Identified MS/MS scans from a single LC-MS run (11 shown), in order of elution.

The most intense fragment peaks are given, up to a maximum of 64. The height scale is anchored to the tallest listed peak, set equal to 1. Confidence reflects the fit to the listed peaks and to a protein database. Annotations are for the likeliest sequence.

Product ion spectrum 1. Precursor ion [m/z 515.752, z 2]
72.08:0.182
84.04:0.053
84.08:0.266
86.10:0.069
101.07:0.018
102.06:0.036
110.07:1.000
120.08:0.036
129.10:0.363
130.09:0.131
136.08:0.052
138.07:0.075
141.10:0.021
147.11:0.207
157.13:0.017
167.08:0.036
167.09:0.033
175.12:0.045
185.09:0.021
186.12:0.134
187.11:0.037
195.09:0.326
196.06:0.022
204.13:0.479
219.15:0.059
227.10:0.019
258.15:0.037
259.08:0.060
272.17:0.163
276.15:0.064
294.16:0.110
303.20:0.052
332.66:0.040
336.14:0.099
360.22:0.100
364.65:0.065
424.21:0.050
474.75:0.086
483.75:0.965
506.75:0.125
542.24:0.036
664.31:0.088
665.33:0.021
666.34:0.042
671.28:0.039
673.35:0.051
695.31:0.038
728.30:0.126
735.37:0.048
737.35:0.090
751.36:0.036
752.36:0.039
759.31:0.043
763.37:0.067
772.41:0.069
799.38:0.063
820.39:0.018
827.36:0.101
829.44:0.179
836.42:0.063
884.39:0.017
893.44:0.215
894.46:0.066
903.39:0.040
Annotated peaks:
y1 +K	147.11
y2 +G	204.13
y3 +V	303.20
y4 +G	360.22
y7 +TM(ox)E	737.35
y8 +V	836.42
y9 +G	893.44
b2 +HG	195.09
b3 +V	294.16
b5 +TM(ox)	542.24
b6 +E	671.28
b6++	336.14
b7 +G	728.30
b7++	364.65
b8 +V	827.36
b9 +G	884.39
y1-H2O	129.10
y1-NH3	130.09
y2-H2O	186.12
y2-NH3	187.11
y7-CH4SO	673.35
y9-CH4SO	829.44
b3-H2O	276.15
b8-CH4SO	763.37
b9-CH4SO	820.39
a2	167.09
a8	799.38
parent-CH4SO++	483.75
parent-H2O++	506.75
internal-GVT	258.15
imm. V	72.08
imm. E-H2O	84.04
imm. K-NH3	84.08
imm. E	102.06
imm. H	110.07
Suggested sequence: HGVTM(ox)EGVGK
ID confidence: 0.99
Intensity explained: 81%

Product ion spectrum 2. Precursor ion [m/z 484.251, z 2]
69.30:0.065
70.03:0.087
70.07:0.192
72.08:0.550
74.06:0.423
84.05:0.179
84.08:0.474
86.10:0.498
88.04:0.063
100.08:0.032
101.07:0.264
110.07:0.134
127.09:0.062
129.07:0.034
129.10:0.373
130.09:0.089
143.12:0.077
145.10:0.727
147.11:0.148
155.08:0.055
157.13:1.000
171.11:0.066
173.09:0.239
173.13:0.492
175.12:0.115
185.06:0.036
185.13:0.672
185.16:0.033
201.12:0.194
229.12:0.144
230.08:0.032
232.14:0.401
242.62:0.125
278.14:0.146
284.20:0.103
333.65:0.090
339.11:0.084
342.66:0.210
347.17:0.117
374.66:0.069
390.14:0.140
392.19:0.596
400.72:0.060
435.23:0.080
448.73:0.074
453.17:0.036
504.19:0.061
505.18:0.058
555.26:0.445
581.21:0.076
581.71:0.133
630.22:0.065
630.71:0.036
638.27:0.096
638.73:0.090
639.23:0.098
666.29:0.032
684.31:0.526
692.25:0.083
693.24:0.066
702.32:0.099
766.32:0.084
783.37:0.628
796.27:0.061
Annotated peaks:
y1 +R	175.12
y2 +G	232.14
y3 +D	347.17
y4++ +H	242.62
y5 +A	555.26
y5++	278.14
y6 +E	684.31
y6++	342.66
y7 +V	783.37
y7++	392.19
y8++ +I	448.73
b2 +AI	185.13
b3 +V	284.20
y6-H2O	666.29
y6-H2O++	333.65
a2	157.13
internal-VE-CO	201.12
internal-VE	229.12
imm. V	72.08
imm. E-H2O	84.05
imm. L/I	86.10
imm. D	88.04
imm. H	110.07
Suggested sequence: AIVEAHDGR
ID confidence: 0.99
Intensity explained: 56%

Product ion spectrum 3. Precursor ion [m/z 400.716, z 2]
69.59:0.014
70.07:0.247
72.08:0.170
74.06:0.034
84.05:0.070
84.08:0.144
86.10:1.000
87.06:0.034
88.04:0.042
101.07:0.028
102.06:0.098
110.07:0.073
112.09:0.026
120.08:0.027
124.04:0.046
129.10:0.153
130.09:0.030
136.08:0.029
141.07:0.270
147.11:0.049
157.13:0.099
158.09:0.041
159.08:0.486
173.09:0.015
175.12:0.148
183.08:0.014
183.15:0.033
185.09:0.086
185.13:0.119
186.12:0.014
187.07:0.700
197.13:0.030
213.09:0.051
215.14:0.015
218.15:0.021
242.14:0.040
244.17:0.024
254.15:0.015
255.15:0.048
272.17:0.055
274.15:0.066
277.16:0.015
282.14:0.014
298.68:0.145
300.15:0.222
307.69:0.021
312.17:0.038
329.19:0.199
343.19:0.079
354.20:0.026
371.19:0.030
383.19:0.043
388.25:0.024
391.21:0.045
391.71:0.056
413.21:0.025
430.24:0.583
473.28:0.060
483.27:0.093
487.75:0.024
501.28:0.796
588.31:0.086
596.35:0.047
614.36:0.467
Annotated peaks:
y1 +R	175.12
y2 +P	272.17
y3 +G	329.19
y4 +T	430.24
y5 +A	501.28
y6 +L	614.36
y6++	307.69
b2 +GE	187.07
b3 +L	300.15
b4 +A	371.19
y1-NH3	158.09
y2-NH3	255.15
y3-NH3	312.17
y4-NH3	413.21
y5-H2O	483.27
y5-H2O++	242.14
y6-H2O	596.35
y6-H2O++	298.68
b3-H2O	282.14
a2	159.08
parent-H2O++	391.71
internal-LA-CO	157.13
internal-AT	173.09
internal-LA	185.13
imm. P	70.07
imm. T	74.06
imm. E-H2O	84.05
imm. L/I	86.10
imm. E	102.06
imm. R-NH3	112.09
Suggested sequence: GELATGPR
ID confidence: 0.99
Intensity explained: 76%

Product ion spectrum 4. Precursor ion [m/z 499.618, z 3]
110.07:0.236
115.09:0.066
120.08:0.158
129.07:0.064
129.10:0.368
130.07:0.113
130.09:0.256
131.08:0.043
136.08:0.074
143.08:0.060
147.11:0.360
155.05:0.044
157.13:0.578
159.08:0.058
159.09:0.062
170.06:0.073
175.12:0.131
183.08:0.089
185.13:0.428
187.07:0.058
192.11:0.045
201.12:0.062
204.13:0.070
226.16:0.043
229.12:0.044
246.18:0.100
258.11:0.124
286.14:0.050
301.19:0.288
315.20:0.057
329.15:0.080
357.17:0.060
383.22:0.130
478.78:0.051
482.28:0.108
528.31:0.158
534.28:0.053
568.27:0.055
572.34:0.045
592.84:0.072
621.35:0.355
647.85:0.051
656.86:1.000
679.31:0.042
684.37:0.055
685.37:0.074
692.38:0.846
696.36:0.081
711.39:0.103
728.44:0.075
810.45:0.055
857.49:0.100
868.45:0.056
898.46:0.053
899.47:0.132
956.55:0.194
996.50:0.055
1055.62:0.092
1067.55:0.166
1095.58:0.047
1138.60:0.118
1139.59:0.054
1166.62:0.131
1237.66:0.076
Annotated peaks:
y1 +K	147.11
y2 +V	246.18
y6	572.34
y7 +R	728.44
y8 +E	857.49
y9 +V	956.55
y9++	478.78
y10 +V	1055.62
y10++	528.31
y11++ +E	592.84
y12++ +G	621.35
y13++ +A	656.86
y14++ +A	692.38
b2 +IA	185.13
y1-H2O	129.10
y1-NH3	130.09
y13-H2O++	647.85
a2	157.13
internal-AA-CO	115.09
internal-AG	129.07
internal-AS-CO	131.08
internal-AA	143.08
internal-AS	159.08
internal-GE	187.07
internal-EV-CO	201.12
internal-EV	229.12
internal-AGE	258.11
internal-GEV	286.14
internal-AAGE	329.15
internal-AGEV	357.17
Suggested sequence: IAAGEVVERPASAVK
ID confidence: 0.99
Intensity explained: 65%

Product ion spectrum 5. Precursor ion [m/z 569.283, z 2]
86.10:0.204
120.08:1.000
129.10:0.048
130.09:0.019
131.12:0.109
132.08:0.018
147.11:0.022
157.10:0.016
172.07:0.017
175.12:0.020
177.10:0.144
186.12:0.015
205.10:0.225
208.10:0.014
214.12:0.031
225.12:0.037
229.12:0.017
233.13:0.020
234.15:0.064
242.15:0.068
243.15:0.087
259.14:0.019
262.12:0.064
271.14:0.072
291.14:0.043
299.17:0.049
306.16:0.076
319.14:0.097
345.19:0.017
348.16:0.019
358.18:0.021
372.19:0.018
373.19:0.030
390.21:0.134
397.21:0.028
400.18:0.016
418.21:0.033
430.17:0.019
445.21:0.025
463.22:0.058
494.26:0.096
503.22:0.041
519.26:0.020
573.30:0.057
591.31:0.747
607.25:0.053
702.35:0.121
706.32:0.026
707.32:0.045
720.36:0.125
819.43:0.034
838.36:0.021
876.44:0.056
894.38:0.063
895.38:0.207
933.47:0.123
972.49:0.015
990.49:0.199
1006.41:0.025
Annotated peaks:
y1 +K	147.11
y2 +S	234.15
y3 +Y	397.21
y4 +P	494.26
y5 +P	591.31
y6 +E	720.36
y7 +V	819.43
y8 +G	876.44
y9 +G	933.47
y10 +G	990.49
b2 +FG	205.10
b3 +G	262.12
b4 +G	319.14
b5 +V	418.21
y1-H2O	129.10
y1-NH3	130.09
y5-H2O	573.30
y6-H2O	702.35
a2	177.10
a4	291.14
a5	390.21
internal-GV	157.10
internal-GGG	172.07
internal-GGV	214.12
internal-VE	229.12
internal-GGGV	271.14
internal-PYS	348.16
internal-PPY	358.18
internal-PPYS	445.21
imm. F	120.08
Suggested sequence: FGGGVEPPYSK
ID confidence: 0.99
Intensity explained: 72%

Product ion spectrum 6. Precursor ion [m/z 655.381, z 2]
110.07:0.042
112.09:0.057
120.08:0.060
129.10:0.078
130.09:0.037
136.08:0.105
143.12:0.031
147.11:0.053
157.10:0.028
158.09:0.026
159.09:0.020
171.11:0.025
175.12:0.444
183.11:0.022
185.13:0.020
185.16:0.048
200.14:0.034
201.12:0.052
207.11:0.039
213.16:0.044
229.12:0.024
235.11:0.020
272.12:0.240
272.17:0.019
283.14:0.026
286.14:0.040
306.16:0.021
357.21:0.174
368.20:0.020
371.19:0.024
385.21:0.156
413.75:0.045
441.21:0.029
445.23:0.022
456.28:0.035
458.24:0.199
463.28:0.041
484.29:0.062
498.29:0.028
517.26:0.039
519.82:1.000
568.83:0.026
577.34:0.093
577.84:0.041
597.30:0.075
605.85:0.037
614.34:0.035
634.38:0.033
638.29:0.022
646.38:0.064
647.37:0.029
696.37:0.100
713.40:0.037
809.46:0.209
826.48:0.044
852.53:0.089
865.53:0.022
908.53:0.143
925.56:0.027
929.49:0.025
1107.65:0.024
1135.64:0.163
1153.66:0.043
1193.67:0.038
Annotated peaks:
y1 +R	175.12
y4 +PGE	458.24
y5 +R	614.34
y6 +V	713.40
y7 +L	826.48
y7++	413.75
y8 +V	925.56
y8++	463.28
y9++ +I	519.82
y10 +D	1153.66
y10++	577.34
y11++ +G	605.85
b2 +VG	157.10
b3 +D	272.12
b4 +I	385.21
b8	852.53
b11 +PGE	1135.64
y1-NH3	158.09
y4-NH3	441.21
y6-NH3	696.37
y7-NH3	809.46
y8-NH3	908.53
y10-NH3++	568.83
y11-NH3	1193.67
a2	129.10
a4	357.21
a11	1107.65
parent-H2O++	646.38
internal-IV-CO	185.16
internal-DI-CO	201.12
internal-IV	213.16
internal-DI	229.12
internal-GDI	286.14
imm. R-NH3	112.09
Suggested sequence: VGDIVLVRPGER
ID confidence: 0.99
Intensity explained: 79%

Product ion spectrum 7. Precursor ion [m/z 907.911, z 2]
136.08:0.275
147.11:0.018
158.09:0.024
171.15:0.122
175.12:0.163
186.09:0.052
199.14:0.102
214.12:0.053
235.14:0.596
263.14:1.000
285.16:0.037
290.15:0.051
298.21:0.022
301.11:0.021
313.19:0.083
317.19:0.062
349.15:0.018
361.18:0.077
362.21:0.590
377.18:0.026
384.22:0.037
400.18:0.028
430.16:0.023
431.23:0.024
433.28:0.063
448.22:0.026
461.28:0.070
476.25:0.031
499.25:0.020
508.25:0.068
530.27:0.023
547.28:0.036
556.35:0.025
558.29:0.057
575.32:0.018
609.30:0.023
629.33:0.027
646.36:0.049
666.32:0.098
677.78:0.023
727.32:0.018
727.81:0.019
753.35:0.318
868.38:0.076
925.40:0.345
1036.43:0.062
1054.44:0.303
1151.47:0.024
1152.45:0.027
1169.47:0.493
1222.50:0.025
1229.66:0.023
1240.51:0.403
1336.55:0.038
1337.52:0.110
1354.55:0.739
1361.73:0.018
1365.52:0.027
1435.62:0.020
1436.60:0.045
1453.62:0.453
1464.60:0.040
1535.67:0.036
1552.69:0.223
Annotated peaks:
y1 +R	175.12
y2 +D	290.15
y3 +A	361.18
y4 +F	508.25
y5 +T	609.30
y6 +G	666.32
y7 +S	753.35
y8 +D	868.38
y9 +G	925.40
y10 +E	1054.44
y11 +D	1169.47
y12 +A	1240.51
y13 +N	1354.55
y13++	677.78
y14 +V	1453.62
y14++	727.32
y15 +V	1552.69
b2 +YV	263.14
b3 +V	362.21
b4 +V	461.28
b5 +N	575.32
b6 +A	646.36
y1-NH3	158.09
y10-H2O	1036.43
y11-H2O	1151.47
y11-NH3	1152.45
y12-H2O	1222.50
y13-H2O	1336.55
y13-NH3	1337.52
y14-H2O	1435.62
y14-NH3	1436.60
y15-NH3	1535.67
b5-NH3	558.29
b6-NH3	629.33
a2	235.14
a4	433.28
internal-VV-CO	171.15
internal-NA	186.09
internal-VV	199.14
internal-VN	214.12
internal-VNA	285.16
internal-VVV	298.21
internal-NAD	301.11
internal-VVN	313.19
internal-GTFA	377.18
internal-VVNA	384.22
internal-VNAD	400.18
internal-NADE	430.16
imm. Y	136.08
Suggested sequence: YVVVNADEGDSGTFADR
ID confidence: 0.99
Intensity explained: 95%

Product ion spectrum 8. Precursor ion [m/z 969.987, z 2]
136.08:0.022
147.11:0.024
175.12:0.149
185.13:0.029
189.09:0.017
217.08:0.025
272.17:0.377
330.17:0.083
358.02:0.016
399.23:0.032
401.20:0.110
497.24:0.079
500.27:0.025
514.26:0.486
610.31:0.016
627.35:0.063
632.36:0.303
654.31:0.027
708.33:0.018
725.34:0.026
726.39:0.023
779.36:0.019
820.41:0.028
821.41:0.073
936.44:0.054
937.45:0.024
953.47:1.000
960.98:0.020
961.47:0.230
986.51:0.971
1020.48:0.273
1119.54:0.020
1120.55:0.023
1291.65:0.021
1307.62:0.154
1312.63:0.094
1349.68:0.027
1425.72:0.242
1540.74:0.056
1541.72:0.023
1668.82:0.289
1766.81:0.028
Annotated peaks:
y1 +R	175.12
y6	632.36
y10	986.51
y13 +PND	1312.63
y14 +L	1425.72
y15 +D	1540.74
b3 +RLE	399.23
b4 +D	514.26
b5 +L	627.35
b8 +PND	953.47
b12	1307.62
b12++	654.31
b4-NH3	497.24
b7-NH3	821.41
b8-NH3	936.44
parent-H2O++	960.98
parent-NH3++	961.47
internal-AL	185.13
Suggested sequence: RLEDLPNDPAADAALMAR
ID confidence: 0.90
Intensity explained: 72%

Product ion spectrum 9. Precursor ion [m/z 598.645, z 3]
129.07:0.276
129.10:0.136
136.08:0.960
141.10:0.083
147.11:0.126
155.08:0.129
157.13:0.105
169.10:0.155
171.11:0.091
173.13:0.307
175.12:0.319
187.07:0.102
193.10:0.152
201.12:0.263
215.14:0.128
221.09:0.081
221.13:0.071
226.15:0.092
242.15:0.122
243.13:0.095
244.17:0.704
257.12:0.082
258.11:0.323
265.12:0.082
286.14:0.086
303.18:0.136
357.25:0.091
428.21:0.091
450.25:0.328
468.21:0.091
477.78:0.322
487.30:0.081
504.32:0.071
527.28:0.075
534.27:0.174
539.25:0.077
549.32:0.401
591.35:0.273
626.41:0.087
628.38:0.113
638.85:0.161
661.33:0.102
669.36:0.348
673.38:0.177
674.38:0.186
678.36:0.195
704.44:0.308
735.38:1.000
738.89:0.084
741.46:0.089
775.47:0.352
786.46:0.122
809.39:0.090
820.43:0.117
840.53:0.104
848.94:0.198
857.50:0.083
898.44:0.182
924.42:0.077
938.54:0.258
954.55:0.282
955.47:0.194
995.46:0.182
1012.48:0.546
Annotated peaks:
y1 +R	175.12
y2 +Q	303.18
y3 +F	450.25
y4 +V	549.32
y5 +E	678.36
y6 +G	735.38
y7 +Y	898.44
y8 +G	955.47
y9 +G	1012.48
b2 +IQ	242.15
b4 +EG	428.21
b5 +V	527.28
b7 +AA	669.36
y5-NH3	661.33
y9-NH3	995.46
internal-VA	171.11
internal-EG	187.07
internal-GY-CO	193.10
internal-GY	221.09
internal-EGV	286.14
imm. Y	136.08
Suggested sequence: IQEGVAALGGYGEVFQR
ID confidence: 0.99
Intensity explained: 44%
Probable co-eluting peptide: GAEYAISFLPK [z=2] - b2 129.07, y1 147.11, y2 244.17, b3 258.11, y3 357.25, y4 504.32, y5 591.35, y6 704.44, y7 775.47, y8 938.54

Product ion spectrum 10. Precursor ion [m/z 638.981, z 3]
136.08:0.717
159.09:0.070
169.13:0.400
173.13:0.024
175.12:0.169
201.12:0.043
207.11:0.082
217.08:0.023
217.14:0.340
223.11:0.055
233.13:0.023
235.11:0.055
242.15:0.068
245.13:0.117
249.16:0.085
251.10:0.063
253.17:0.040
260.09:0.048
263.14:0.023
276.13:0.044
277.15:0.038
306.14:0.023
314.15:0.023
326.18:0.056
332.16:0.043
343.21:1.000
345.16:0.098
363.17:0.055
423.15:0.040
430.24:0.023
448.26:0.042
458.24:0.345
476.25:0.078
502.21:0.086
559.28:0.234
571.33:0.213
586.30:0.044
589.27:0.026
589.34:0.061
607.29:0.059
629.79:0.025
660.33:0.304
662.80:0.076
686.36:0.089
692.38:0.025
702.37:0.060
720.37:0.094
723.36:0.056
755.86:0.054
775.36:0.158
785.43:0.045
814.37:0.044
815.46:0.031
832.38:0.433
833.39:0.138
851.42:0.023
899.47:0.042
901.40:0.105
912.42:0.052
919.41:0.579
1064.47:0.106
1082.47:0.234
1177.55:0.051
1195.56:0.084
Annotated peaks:
y1 +R	175.12
y3 +PA	343.21
y4 +D	458.24
y5 +T	559.28
y6 +T	660.33
y7 +D	775.36
y8 +G	832.38
y9 +S	919.41
y10 +Y	1082.47
y11 +L	1195.56
b2 +LM	245.13
b3 +S	332.16
b6 +FAG	607.29
b7 +L	720.37
y3-NH3	326.18
y8-H2O	814.37
y9-H2O	901.40
y10-H2O	1064.47
y11-H2O	1177.55
b3-H2O	314.15
a2	217.14
a7	692.38
internal-SF-CO	207.11
internal-DT	217.08
internal-YS-CO	223.11
internal-SF	235.11
internal-AGL	242.15
internal-LY-CO	249.16
internal-YS	251.10
internal-SGD	260.09
internal-FAG	276.13
internal-LY	277.15
internal-SFA	306.14
internal-SFAG	363.17
internal-YSGD	423.15
imm. Y	136.08
Suggested sequence: LMSFAGLLYSGDTTDPAR
ID confidence: 0.99
Intensity explained: 75%

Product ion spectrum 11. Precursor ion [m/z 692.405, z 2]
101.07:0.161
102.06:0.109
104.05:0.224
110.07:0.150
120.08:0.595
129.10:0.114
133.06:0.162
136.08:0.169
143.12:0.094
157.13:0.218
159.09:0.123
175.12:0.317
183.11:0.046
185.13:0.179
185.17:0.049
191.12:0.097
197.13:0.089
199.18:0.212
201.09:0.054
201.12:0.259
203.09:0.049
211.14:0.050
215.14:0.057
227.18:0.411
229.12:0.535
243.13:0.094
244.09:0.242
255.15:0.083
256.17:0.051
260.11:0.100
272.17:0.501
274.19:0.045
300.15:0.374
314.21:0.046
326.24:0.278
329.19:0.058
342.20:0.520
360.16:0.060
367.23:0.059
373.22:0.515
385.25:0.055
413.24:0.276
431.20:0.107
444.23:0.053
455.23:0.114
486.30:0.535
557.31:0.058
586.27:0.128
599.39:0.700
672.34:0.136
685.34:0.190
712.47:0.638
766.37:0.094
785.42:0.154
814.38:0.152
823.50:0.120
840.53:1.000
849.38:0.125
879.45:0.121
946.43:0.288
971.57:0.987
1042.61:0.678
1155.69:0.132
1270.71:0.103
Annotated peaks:
y1 +R	175.12
y2 +P	272.17
y3 +T	373.22
y4 +L	486.30
y5 +I	599.39
y6 +L	712.47
y7 +Q	840.53
y8 +M	971.57
y9 +A	1042.61
y10 +L	1155.69
y11 +D	1270.71
b2 +LD	229.12
b3 +L	342.20
b4 +A	413.24
b6 +MQ	672.34
b7 +L	785.42
y2-NH3	255.15
y7-NH3	823.50
a2	201.12
a3	314.21
a4	385.25
internal-LA-CO	157.13
internal-LA	185.13
internal-LT-H2O	197.13
internal-LI-CO	199.18
internal-AM	203.09
internal-LT	215.14
internal-LI	227.18
internal-MQ	260.11
internal-DLA	300.15
internal-DLAM	431.20
internal-LAMQ	444.23
imm. Q	101.07
imm. M	104.05
Suggested sequence: LDLAMQLILTPR
ID confidence: 0.99
Intensity explained: 73%

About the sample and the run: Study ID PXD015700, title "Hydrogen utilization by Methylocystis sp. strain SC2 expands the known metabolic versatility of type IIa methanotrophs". Species of origin: Methylocystis hydrogenophila. The sample: strain: SC2; material: cells. Proteolytic enzyme: trypsin. Acquisition instrument: Q Exactive.